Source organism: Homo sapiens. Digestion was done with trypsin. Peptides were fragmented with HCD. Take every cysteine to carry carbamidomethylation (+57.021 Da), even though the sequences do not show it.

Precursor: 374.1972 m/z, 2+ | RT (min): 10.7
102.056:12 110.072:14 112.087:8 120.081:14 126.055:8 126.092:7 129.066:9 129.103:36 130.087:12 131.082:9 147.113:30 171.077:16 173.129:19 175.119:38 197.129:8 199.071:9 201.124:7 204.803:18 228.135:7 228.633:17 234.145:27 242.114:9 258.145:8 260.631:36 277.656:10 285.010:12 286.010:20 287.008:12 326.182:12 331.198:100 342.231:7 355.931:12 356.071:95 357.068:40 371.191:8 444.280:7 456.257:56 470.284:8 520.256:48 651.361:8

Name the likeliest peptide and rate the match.
ESSLPSK (confidence 98%)

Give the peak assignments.
mz,ion
147.113,y1
234.145,y2
331.198,y3
444.280,y4
129.103,y1-H2O
130.087,y1-NH3
199.071,b2-H2O
102.056,a1